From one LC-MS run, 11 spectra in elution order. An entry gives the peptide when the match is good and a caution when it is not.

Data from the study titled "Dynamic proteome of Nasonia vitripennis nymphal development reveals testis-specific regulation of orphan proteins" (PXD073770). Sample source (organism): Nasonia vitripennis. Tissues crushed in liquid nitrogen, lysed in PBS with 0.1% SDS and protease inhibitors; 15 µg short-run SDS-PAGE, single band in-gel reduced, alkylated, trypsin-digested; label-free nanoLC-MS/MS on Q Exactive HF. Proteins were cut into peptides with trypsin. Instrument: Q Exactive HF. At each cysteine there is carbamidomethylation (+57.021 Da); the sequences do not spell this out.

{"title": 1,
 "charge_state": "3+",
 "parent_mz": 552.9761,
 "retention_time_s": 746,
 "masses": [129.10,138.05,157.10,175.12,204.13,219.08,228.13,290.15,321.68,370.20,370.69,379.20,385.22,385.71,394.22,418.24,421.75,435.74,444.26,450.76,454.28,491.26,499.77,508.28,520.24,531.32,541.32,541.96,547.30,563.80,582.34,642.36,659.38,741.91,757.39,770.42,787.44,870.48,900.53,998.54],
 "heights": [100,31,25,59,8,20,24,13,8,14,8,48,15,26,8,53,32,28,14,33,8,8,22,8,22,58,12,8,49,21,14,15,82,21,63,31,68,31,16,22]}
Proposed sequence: no peptide assigned
Neutral mass: 1655.906 Da

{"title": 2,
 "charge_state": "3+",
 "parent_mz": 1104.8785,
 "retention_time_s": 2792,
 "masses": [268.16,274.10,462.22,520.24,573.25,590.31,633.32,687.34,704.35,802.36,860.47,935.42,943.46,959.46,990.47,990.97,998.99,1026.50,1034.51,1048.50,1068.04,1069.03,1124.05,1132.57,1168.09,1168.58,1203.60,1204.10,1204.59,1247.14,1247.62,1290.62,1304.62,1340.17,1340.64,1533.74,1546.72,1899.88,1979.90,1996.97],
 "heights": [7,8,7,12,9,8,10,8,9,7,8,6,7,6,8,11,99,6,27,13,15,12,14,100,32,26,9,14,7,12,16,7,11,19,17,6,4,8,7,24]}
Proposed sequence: FVSDALADSAAPVAPPANAANANSNDAAKKDEAK selected as M+1 90%
Neutral mass: 3311.614 Da (M+1 peak)
Assigned peaks: 462.22 [y4], 590.31 [y5], 860.47 [y8], 1290.62 [y12], 1546.72 [y15], 1899.88 [y19], 1996.97 [y20], 998.99 [y20^2], 1034.51 [y21^2], 1132.57 [y23^2], 1168.09 [y24^2], 1203.60 [y25^2], 1247.14 [y26^2], 1304.62 [y27^2], 1340.17 [y28^2], 520.24 [b5], 633.32 [b6], 704.35 [b7], 1048.50 [b11], 1979.90 [y20-NH3], 990.47 [y20-NH3^2], 1124.05 [y23-NH3^2], 959.46 [b10-H2O], 268.16 [APV internal], 274.10 [SDA internal], 990.97 [y20-NH3^2 iso1], 1204.10 [y25^2 iso1]

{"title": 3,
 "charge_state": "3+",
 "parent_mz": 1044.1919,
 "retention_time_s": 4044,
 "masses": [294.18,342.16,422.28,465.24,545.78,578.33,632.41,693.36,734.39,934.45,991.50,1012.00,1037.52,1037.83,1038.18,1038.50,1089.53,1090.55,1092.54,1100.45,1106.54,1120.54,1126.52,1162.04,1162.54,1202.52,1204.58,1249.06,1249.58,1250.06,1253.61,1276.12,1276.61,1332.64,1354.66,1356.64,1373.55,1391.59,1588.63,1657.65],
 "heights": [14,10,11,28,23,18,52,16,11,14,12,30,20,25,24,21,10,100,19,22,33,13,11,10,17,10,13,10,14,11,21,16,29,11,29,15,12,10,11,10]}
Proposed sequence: EVVHIDIANDPITNADYKEDEDPIKFK selected as M+2 90%
From protein: Phosphatidylinositol transfer protein N-terminal domain-containing protein (100118122, A0A7M7GCT6)
Organism: Nasonia vitripennis
Neutral mass: 3129.554 Da (M+2 peak)
Assigned peaks: 294.18 [y2], 422.28 [y3], 632.41 [y5], 1120.54 [y9], 1012.00 [y17^2], 1126.52 [y19^2], 1162.04 [y20^2], 1276.12 [y22^2], 1332.64 [y23^2], 465.24 [b4], 578.33 [b5], 693.36 [b6], 991.50 [b9], 1106.54 [b10], 1249.06 [b22^2], 1089.53 [b10-NH3], 1037.52 [prec-H2O^3], 1037.83 [prec-NH3^3], 1162.54 [y20^2 iso1]

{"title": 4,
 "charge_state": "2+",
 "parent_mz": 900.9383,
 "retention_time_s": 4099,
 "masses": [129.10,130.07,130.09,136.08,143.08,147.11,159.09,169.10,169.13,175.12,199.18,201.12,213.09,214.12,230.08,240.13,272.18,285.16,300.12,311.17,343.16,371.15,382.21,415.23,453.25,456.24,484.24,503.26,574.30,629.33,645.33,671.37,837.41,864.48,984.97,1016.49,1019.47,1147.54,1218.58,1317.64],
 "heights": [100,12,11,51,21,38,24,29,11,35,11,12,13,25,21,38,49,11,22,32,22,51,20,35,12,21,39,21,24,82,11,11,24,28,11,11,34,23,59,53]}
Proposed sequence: SPDAIVAQFQDPEVER 99%
Precursor mass error: -3.9 ppm
From protein: Sema domain-containing protein (A0A7M7QRF8)
Organism: Nasonia vitripennis
Neutral mass: 1799.862 Da
Assigned peaks: 175.12 [y1], 629.33 [y5], 1019.47 [y8], 1147.54 [y9], 1218.58 [y10], 1317.64 [y11], 300.12 [b3], 371.15 [b4], 484.24 [b5], 343.16 [a4], 456.24 [a5]

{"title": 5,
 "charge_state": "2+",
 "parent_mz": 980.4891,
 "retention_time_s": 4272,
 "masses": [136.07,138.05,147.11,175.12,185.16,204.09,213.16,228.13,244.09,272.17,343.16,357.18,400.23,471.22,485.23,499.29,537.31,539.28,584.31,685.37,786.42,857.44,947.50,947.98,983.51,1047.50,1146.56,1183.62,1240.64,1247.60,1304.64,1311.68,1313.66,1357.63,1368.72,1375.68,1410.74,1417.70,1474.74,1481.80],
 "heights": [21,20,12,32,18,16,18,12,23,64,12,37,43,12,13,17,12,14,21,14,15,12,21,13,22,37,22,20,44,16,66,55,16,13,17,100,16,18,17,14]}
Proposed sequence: GAIDQVAGTVNM[Oxidation]TWVQPR selected as M+1 99%
From protein: 26S proteasome non-ATPase regulatory subunit 13 (A0A7M7QNS7)
Organism: Nasonia vitripennis
Neutral mass: 1958.964 Da (M+1 peak)
Assigned peaks: 175.12 [y1], 272.17 [y2], 400.23 [y3], 499.29 [y4], 685.37 [y5], 786.42 [y6], 1047.50 [y8], 1146.56 [y9], 1247.60 [y10], 1304.64 [y11], 1375.68 [y12], 1474.74 [y13], 357.18 [b4], 485.23 [b5], 584.31 [b6], 983.51 [y8-CH4SO], 1183.62 [y10-CH4SO], 1240.64 [y11-CH4SO], 1410.74 [y13-CH4SO], 947.98 [prec-CH4SO^2], 228.13 [QV internal], 244.09 [DQ internal], 343.16 [DQV internal]

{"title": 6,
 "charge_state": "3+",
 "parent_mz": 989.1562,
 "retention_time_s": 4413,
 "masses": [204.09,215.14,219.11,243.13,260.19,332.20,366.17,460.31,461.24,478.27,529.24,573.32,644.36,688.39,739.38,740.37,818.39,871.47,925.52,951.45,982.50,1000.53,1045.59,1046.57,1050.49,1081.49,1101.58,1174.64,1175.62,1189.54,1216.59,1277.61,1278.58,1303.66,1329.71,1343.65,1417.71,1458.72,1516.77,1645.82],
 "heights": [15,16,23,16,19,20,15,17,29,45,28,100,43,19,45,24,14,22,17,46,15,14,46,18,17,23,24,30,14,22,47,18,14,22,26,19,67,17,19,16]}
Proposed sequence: LHDYPLPDPTQTQEIDTENLAPSELK selected as M+1 99%
From protein: N-alpha-acetyltransferase 15, NatA auxiliary subunit (A0A7M7Q6R8)
Organism: Nasonia vitripennis
Neutral mass: 2964.447 Da (M+1 peak)
Assigned peaks: 260.19 [y2], 573.32 [y5], 644.36 [y6], 871.47 [y8], 1000.53 [y9], 1101.58 [y10], 1216.59 [y11], 1329.71 [y12], 1458.72 [y13], 366.17 [b3], 529.24 [b4], 739.38 [b6], 951.45 [b8], 1277.61 [b11], 818.39 [b14^2], 215.14 [EI-CO internal], 243.13 [EI internal]

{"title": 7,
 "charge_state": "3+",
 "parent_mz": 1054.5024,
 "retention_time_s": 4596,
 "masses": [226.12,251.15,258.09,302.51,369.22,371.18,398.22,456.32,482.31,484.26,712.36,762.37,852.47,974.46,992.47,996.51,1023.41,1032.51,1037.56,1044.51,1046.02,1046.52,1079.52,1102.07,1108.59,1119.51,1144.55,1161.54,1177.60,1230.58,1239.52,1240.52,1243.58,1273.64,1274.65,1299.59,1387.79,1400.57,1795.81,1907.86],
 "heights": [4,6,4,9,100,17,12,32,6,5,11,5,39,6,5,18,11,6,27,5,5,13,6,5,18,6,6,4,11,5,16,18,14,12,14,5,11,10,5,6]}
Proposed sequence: TGAIDLGGSGYSGGVDCVEQQAGQPCIIPPR selected as M+2 85%
From protein: Uncharacterized protein (A0A7M6UDT2)
Organism: Nasonia vitripennis
Neutral mass: 3160.485 Da (M+2 peak)
Assigned peaks: 369.22 [y3], 482.31 [y4], 852.47 [y7], 1037.56 [y9], 1108.59 [y10], 992.47 [b11], 1079.52 [b12], 974.46 [b11-H2O], 226.12 [QP internal], 258.09 [PC internal], 371.18 [PCI internal], 484.26 [PCII internal]

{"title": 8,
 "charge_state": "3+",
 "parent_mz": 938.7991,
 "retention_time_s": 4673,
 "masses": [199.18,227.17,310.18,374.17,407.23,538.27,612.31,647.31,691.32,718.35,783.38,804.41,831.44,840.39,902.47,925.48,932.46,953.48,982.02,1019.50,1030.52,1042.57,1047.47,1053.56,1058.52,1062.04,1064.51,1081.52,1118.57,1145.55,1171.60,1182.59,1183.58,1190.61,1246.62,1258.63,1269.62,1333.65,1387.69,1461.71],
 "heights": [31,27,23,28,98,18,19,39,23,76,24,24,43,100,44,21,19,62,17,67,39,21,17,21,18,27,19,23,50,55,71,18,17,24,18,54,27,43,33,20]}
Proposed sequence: ILANMKEIEEPFESTQIGSSAMPYK selected as M+1 99%
From protein: Adenylosuccinate lyase (100124133, A0A7M7LMV5)
Organism: Nasonia vitripennis
Neutral mass: 2813.375 Da (M+1 peak)
Assigned peaks: 310.18 [y2], 407.23 [y3], 538.27 [y4], 783.38 [y7], 840.39 [y8], 953.48 [y9], 1081.52 [y10], 1182.59 [y11], 1269.62 [y12], 227.17 [b2], 1042.57 [b9], 1171.60 [b10], 1064.51 [y10-NH3], 691.32 [y13-NH3^2], 199.18 [a2], 932.46 [prec-H2O^3], 374.17 [EPF internal]

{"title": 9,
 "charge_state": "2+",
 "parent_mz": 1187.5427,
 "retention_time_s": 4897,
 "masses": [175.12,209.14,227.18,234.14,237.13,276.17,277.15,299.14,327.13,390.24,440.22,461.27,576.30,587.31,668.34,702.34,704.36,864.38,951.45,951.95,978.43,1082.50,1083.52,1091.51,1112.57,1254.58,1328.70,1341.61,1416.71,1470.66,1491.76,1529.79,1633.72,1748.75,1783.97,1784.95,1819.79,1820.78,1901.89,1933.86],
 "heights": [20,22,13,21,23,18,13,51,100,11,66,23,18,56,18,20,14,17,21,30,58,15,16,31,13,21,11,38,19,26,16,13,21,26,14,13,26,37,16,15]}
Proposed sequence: YYLLADYESYINCQDQVSK selected as M+2 99%
From protein: Alpha-1,4 glucan phosphorylase (100117812, A0A7M7H8P1)
Organism: Nasonia vitripennis
Neutral mass: 2373.071 Da (M+2 peak)
Assigned peaks: 234.14 [y2], 461.27 [y4], 576.30 [y5], 704.36 [y6], 864.38 [y7], 978.43 [y8], 1091.51 [y9], 1254.58 [y10], 1341.61 [y11], 1470.66 [y12], 1633.72 [y13], 1748.75 [y14], 1819.79 [y15], 327.13 [b2], 440.22 [b3], 299.14 [a2], 227.18 [LL internal], 277.15 [YL internal], 390.24 [YLL internal], 1820.78 [y15 iso1]

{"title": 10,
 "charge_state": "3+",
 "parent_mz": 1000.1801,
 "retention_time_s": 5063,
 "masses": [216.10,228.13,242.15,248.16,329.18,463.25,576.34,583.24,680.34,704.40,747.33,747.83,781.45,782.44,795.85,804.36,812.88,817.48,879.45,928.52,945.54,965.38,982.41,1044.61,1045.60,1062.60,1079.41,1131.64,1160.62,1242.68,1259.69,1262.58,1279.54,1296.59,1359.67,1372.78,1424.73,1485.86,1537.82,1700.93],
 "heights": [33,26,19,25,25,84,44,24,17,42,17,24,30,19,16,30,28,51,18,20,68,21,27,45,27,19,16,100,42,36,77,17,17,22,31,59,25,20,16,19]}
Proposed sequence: QHSCNQNLNSLSQLLQSVQLQISQTK selected as M+2 95%
From protein: Epidermal growth factor receptor substrate 15-like 1 (A0A7M7Q5C0)
Organism: Nasonia vitripennis
Neutral mass: 2997.518 Da (M+2 peak)
Assigned peaks: 248.16 [y2], 463.25 [y4], 576.34 [y5], 704.40 [y6], 817.48 [y7], 945.54 [y8], 1044.61 [y9], 1131.64 [y10], 1259.69 [y11], 1372.78 [y12], 1485.86 [y13], 1242.68 [y22^2], 982.41 [b8], 812.88 [b14^2], 583.24 [b10-H2O^2], 1279.54 [b11-NH3], 747.33 [b13-H2O^2], 747.83 [b13-NH3^2], 804.36 [b14-NH3^2], 216.10 [SQ internal], 228.13 [NL internal], 242.15 [QL internal], 329.18 [LSQ internal]

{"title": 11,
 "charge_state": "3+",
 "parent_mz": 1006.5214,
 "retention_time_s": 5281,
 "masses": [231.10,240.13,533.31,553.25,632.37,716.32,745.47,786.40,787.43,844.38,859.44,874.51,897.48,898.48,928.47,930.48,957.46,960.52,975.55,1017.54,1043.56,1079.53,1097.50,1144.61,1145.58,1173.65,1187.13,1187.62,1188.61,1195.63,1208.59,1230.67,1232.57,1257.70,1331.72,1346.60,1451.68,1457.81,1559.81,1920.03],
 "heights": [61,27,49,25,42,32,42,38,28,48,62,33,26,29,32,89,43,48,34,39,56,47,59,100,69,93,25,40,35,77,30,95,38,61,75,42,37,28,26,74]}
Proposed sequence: TELGDQGPDALPTYTSLLTLANNFSHLK selected as M+1 90%
Neutral mass: 3016.542 Da (M+1 peak)
Assigned peaks: 859.44 [y7], 930.48 [y8], 1043.56 [y9], 1144.61 [y10], 1257.70 [y11], 1457.81 [y13], 1920.03 [y17], 960.52 [y17^2], 1187.13 [y22^2], 231.10 [b2], 1097.50 [b11], 1187.62 [y22^2 iso1]